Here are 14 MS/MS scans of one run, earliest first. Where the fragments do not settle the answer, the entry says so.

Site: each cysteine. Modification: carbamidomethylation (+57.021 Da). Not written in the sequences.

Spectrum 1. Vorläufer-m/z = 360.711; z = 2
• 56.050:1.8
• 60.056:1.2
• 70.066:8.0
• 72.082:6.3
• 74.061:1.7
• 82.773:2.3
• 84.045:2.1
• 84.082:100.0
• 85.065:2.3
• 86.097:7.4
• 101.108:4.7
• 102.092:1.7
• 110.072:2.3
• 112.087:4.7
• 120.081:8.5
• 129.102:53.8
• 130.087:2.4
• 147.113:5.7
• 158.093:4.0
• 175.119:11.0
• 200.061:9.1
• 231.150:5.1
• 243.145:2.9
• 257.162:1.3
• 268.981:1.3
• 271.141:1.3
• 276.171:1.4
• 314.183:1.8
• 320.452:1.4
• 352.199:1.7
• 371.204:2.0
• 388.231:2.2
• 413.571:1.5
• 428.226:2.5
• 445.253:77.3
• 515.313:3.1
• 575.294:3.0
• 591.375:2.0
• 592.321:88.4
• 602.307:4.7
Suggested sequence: KFGGGVR [0.90]
Mods: none | Share of listed intensity explained: 72% | Observed mass: 719.407 Da
Fragment annotation: 72.082 immonium V; 84.082 immonium K-17; 101.108 a1; 112.087 immonium R-17; 120.081 immonium F; 158.093 y1-17; 175.119 y1; 257.162 y2-17; 271.141 internal GGGV; 276.171 b2; 314.183 y3-17; 352.199 prec-17(2+); 371.204 y4-17; 388.231 y4; 428.226 y5-17; 445.253 y5; 575.294 y6-17; 592.321 y6

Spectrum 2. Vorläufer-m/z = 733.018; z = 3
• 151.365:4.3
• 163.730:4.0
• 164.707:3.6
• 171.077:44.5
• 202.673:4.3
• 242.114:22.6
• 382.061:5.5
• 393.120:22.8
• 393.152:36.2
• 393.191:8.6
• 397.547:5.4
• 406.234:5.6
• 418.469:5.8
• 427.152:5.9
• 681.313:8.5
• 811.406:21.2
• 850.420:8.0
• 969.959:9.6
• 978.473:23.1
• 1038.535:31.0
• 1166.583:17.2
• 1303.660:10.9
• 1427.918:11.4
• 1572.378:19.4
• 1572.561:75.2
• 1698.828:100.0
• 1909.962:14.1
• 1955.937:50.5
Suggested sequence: unassigned
Observed mass: 2196.032 Da

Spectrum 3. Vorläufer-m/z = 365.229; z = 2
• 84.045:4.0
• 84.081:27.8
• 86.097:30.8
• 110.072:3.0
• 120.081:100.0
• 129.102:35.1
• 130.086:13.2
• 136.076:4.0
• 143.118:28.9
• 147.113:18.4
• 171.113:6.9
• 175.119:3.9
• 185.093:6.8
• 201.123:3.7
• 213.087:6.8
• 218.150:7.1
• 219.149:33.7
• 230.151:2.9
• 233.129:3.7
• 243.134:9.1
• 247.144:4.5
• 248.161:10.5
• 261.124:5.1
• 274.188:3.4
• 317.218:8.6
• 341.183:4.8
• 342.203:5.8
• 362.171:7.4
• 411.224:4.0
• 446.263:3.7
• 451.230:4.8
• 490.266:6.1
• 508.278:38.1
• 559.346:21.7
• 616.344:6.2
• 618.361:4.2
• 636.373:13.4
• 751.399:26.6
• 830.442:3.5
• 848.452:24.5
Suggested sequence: AVIEVAK [0.75]; AVLEVAK [0.15]
Observed mass: 728.443 Da
Fragment annotation for the first candidate: 84.045 immonium E-18; 84.081 immonium K-17; 86.097 immonium L/I; 129.102 y1-18; 130.086 y1-17; 143.118 a2; 147.113 y1; 171.113 b2; 201.123 y2-17; 218.150 y2; 317.218 y3; 342.203 internal VIE; 446.263 y4; 559.346 y5
Another precursor seems to contribute: VFPDKPYTK, charge 3, m/z 365.53; its peaks: 247.144 b2; 248.161 y2; 411.224 y3; 508.278 y4; 636.373 y5; 751.399 y6; 848.452 y7

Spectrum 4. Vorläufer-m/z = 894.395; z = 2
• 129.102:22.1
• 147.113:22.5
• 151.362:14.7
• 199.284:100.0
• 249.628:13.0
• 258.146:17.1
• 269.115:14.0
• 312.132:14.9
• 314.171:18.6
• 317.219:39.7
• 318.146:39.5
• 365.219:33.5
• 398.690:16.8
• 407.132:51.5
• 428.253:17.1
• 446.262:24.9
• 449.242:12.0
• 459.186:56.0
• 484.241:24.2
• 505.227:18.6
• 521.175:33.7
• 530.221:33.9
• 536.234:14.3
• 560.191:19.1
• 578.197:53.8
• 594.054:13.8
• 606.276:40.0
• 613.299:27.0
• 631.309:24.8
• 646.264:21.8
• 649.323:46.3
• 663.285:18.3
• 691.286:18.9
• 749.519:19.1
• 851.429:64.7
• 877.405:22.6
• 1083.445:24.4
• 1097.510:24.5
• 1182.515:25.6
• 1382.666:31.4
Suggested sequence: none found
Observed mass: 1786.775 Da

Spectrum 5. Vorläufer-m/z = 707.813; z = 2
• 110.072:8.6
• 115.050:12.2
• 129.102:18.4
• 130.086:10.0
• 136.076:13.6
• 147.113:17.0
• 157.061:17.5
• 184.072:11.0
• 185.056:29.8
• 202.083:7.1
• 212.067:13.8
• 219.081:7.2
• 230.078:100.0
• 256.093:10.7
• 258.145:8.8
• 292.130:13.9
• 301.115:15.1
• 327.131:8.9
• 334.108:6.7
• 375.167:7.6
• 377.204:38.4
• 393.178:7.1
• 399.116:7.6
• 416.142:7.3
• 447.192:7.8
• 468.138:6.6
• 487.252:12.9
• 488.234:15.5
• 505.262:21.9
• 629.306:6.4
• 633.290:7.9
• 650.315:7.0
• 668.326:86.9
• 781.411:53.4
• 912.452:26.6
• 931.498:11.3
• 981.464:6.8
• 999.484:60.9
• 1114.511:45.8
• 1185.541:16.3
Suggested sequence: unidentified
Observed mass: 1413.611 Da

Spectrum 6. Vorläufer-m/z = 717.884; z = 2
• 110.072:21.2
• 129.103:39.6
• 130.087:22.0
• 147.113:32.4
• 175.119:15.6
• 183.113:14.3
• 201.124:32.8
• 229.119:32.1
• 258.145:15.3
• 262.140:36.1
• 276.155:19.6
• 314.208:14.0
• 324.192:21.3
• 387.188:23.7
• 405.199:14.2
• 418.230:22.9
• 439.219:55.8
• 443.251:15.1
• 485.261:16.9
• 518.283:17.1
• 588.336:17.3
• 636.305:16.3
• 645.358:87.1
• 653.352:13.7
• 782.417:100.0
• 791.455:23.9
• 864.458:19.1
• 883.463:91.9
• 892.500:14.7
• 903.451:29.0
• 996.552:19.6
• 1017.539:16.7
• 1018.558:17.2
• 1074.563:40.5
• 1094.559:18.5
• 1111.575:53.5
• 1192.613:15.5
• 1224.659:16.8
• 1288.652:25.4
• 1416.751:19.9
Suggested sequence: unidentified
Observed mass: 1433.753 Da

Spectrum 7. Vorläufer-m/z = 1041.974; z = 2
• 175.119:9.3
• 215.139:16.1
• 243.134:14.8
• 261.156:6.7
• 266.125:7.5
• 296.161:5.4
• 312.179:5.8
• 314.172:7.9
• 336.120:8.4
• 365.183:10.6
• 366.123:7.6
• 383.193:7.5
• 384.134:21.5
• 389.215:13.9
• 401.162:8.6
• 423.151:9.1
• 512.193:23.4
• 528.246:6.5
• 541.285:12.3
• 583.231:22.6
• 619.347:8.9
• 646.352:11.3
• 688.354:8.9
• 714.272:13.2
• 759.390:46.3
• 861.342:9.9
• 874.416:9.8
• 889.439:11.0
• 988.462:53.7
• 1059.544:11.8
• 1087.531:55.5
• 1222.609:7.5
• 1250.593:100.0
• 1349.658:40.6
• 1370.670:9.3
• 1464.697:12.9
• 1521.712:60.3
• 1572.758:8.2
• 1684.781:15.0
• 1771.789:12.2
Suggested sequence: DMHQAMFYGLGADGTVGANK [0.99]
Mods: none | Share of listed intensity explained: 22% | Observed mass: 2081.933 Da
Fragment annotation: 261.156 y2; 366.123 b3-18; 384.134 b3; 389.215 y4; 512.193 b4; 583.231 b5; 646.352 y7; 714.272 b6; 861.342 b7; 889.439 y10; 1059.544 y12; 1222.609 y13

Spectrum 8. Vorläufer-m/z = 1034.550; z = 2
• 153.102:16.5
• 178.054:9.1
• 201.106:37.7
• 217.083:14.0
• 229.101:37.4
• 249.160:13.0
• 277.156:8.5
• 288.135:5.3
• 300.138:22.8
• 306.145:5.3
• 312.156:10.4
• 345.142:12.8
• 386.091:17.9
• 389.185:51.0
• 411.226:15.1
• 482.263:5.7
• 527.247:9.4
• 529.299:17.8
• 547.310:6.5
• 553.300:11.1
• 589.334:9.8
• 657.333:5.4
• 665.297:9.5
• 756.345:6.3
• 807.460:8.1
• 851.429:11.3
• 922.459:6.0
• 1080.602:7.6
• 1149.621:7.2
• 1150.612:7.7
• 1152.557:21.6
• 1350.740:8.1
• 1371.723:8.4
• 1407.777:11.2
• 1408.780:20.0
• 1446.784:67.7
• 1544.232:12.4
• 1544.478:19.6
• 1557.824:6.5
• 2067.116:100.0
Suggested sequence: LYSEQPSLNDIFLELTGK selected as M+1 [0.75]
Observed mass: 2067.085 Da (M+1 peak)
Fragment annotation: 249.160 a2; 277.156 b2; 529.299 y5-18; 547.310 y5; 807.460 y7; 1149.621 y10; 1446.784 y13; 1557.824 y14-17

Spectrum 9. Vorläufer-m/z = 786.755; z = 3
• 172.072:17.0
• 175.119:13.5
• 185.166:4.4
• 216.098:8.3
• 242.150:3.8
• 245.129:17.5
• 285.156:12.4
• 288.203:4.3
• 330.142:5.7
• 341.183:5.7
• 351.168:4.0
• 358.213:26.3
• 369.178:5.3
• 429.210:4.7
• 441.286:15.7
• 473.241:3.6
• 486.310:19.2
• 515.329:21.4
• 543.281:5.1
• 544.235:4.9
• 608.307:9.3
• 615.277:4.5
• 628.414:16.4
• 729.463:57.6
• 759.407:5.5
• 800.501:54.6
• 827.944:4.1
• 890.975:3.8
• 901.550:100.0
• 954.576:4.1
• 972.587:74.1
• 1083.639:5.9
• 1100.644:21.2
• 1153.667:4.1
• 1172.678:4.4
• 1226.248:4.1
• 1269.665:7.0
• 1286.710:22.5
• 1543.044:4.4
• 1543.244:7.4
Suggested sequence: no confident match
Observed mass: 2357.243 Da

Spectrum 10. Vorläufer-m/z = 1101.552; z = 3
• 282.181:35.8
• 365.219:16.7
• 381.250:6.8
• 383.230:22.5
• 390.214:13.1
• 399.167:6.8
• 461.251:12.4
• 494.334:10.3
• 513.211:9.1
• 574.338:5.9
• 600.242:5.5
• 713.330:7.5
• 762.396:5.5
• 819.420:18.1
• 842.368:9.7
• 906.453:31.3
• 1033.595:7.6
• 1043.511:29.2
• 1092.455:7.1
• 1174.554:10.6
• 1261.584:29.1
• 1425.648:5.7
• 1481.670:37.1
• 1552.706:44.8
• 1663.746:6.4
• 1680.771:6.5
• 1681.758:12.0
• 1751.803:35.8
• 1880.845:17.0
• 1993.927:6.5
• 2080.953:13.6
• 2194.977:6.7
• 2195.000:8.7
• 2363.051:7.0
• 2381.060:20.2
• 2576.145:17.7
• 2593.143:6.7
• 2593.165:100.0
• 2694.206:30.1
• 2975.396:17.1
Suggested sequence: unknown
Observed mass: 3301.634 Da
Part of the spectrum fits: VLIPAITPDWNSLEAQAGYSMHSGGMLAGWK, charge 3, m/z 1100.88; its peaks: 390.214 y3; 461.251 y4; 494.334 b5; 574.338 y5; 762.396 y7; 819.420 y8; 906.453 y9; 1043.511 y10; 1174.554 y11; 1261.584 y12; 1481.670 y14; 1552.706 y15; 1680.771 y16; 1751.803 y17; 1880.845 y18; 1993.927 y19; 2080.953 y20; 2195.000 y21; 2593.165 y24; 2694.206 y25; 2975.396 y28

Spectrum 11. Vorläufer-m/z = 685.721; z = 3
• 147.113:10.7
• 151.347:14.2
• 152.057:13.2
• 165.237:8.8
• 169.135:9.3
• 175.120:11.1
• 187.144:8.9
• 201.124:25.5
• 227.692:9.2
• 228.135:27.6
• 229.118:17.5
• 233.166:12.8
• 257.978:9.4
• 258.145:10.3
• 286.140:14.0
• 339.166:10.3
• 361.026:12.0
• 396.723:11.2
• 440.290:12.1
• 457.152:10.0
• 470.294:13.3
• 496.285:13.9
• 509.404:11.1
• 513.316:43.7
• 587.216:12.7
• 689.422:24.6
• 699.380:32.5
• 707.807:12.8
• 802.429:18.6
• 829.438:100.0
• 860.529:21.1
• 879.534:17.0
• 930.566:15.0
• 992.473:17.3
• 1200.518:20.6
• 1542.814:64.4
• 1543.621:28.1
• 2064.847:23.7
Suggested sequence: LNVLIQFLDGIGQMPQIR [0.90]
Mods: none | Share of listed intensity explained: 30% | Protein match: Cache domain protein (TPHV1_210084, A0A0B7GYV9) | Observed mass: 2054.141 Da
Fragment annotation: 175.120 y1; 228.135 b2; 286.140 internal LDG; 440.290 b4; 496.285 y4-17; 513.316 y4; 829.438 y7

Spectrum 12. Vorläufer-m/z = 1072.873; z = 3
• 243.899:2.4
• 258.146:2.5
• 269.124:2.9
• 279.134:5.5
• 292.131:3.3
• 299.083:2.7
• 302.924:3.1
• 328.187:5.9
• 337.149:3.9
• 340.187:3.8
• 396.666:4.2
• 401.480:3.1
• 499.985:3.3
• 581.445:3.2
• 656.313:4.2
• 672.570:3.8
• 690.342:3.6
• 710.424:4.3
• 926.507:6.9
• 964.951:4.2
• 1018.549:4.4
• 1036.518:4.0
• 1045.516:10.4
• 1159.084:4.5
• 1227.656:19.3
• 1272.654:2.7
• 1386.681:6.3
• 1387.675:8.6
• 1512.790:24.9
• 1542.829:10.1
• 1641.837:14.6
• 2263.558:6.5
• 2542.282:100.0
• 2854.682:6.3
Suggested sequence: no reliable match
Observed mass: 3215.597 Da
Part of the spectrum fits: IGSFVEGEVTSITDFGIFVK, charge 2, m/z 1073.06; its peaks: 258.146 b3; 690.342 b7; 710.424 y6; 1227.656 y11; 1512.790 y14; 1641.837 y15

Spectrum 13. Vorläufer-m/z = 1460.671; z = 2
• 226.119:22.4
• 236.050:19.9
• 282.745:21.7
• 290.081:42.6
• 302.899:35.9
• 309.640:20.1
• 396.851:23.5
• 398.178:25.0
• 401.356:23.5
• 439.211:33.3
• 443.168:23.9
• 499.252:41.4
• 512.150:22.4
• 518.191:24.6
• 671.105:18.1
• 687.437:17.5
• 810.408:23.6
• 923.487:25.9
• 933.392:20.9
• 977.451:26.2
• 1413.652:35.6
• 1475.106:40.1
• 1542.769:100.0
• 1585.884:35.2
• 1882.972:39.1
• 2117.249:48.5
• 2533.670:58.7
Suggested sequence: no reliable match
Observed mass: 2919.327 Da

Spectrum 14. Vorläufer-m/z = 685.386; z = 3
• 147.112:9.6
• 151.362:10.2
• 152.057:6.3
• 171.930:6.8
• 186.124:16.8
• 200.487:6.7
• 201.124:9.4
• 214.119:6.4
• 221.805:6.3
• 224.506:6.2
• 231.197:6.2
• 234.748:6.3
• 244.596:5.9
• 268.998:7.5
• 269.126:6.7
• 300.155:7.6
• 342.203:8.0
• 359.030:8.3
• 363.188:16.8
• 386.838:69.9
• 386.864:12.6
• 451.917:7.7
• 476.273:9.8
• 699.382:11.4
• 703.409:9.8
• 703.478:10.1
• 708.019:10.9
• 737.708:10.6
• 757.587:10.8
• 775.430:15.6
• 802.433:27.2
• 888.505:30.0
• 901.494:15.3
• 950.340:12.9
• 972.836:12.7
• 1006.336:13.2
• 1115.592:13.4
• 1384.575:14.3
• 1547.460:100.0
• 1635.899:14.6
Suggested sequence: NVLEGALLDAGILDALLSEK [0.90]
Mods: none | Share of listed intensity explained: 15% | Observed mass: 2053.136 Da
Fragment annotation: 147.112 y1; 186.124 a2; 214.119 b2; 363.188 y3; 476.273 y4; 888.505 y8

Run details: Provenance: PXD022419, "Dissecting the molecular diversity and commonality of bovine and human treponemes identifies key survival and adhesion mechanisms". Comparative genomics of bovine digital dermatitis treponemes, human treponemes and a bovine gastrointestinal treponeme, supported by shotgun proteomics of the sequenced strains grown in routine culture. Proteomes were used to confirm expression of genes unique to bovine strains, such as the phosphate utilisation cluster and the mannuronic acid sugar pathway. Conditions of this sample: organism: Treponema phagedenis; material: cell pellet. The sample was digested using trypsin. The mass spectrometer was Q Exactive.